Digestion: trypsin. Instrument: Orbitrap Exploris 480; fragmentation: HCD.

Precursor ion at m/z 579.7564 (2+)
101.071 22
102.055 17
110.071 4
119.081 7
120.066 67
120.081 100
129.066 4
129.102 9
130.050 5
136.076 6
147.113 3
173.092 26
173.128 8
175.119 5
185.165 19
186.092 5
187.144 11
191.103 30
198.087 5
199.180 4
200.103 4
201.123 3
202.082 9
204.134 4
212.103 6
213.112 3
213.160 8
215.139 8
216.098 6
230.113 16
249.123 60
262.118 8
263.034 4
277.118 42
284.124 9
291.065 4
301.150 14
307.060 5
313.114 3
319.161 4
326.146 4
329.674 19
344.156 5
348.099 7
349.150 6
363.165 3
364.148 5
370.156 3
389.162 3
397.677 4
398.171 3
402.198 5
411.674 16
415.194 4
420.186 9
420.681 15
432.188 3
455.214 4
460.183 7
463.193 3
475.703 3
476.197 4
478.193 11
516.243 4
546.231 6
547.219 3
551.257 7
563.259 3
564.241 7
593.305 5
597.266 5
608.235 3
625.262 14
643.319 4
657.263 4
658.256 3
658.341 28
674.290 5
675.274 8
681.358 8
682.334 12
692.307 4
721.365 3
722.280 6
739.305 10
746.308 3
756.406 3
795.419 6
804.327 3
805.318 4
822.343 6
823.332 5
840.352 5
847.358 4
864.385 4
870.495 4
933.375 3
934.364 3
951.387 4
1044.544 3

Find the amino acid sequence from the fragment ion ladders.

With m/z 579.7564 and charge 2+, the precursor has a neutral mass of 1157.498 Da.

y-ion series, C-terminus onward, starting at 19.018 (water plus a proton):
y1 120.066: +101.048 = T
y2 191.103: +71.037 = A
y3 319.161: +128.058 = Q
Intact peptide (MH+) less the final y ion: 839.34 = a gap that this step does not resolve

b series, N-terminal end first, starting from the mass of a proton (1.007):
b2 277.118: +276.111 = a gap that fits E + F (order open)
b3 364.148: +87.030 = S
b4 478.193: +114.045 = N
b5 625.262: +147.069 = F
b6 739.305: +114.043 = N
b7 840.352: +101.047 = T
Subtracting water and the last b ion from MH+: 300.14 = a gap that this step does not resolve

Putting the steps together: [276.111 Da]SNFNTQAT. This is not a full sequence.

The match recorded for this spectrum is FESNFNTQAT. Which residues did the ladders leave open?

FE weighs 276.111, for the gap of 276.111.
Whole peptide: calculated 1157.499 Da, measured 1157.498.

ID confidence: 99%
Interpreted peaks:
120.081  Imm-F
120.066  y1
249.123  a2
277.118  b2
191.103  y2
173.092  y2-H2O
101.071  Imm-Q
102.055  y1-H2O
230.113  internal TQ
625.262  b5
301.150  y3-H2O
478.193  b4
739.305  b6
202.082  internal SN
262.118  internal NF
460.183  b4-H2O
349.150  internal SNF
822.343  b7-H2O
212.103  internal TQ-H2O
722.280  b6-NH3
216.098  internal NT
840.352  b7
597.266  a5
364.148  b3
823.332  b7-NH3
198.087  internal NT-H2O
344.156  internal NTQ
402.198  y4-H2O
516.243  y5-H2O
415.194  internal NTQA
319.161  y3
200.103  internal QA
326.146  internal NTQ-H2O
951.387  b8-NH3
864.385  y8-H2O
463.193  internal SNFN
363.165  internal FNT
608.235  b5-NH3